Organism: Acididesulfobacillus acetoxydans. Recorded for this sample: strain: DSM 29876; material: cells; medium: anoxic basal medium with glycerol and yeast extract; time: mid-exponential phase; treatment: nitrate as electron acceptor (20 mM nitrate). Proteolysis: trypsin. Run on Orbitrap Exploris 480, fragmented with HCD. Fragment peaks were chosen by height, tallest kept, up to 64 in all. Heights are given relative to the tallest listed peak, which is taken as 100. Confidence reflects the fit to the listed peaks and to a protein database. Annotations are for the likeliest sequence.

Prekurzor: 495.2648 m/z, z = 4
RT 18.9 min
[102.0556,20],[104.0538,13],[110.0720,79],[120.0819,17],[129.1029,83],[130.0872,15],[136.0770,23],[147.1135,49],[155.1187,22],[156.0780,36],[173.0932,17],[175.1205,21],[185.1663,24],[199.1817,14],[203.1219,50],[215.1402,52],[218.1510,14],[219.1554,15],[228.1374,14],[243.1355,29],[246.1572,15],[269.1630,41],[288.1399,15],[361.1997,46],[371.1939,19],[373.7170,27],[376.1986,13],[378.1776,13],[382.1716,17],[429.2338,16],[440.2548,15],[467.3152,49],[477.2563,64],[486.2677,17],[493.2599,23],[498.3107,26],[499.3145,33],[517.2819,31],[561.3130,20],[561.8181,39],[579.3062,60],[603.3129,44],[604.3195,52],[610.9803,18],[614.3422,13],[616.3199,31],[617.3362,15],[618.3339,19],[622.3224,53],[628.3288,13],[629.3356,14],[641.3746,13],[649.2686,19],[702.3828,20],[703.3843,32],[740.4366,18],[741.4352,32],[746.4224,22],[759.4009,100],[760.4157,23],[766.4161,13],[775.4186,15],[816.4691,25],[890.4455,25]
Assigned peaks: 147.1135: y1 +K, 766.4161: y7, 440.2548: y8^2+ +L, 775.4186: y14^2+, 517.2819: y14^3+, 579.3062: y16^3+ +AD, 622.3224: y17^3+ +E, 243.1355: b2 +LE, 129.1029: y1-H2O, 130.0872: y1-NH3, 173.0932: y4-NH3^2+, 215.1402: a2, 102.0556: immonium E, 120.0819: immonium F
Candidate: LEADGRAKEELEKFGTGK (good)
Modifications: none; Molecular formula: C85H140N24O30; Precursor mass error: +6.8 ppm; Share of listed intensity explained: 25%; From protein: Probable nitronate monooxygenase (DEACI_0862, A0A8S0W9N1); Protein positions: 252-269; Taxon: Acididesulfobacillus acetoxydans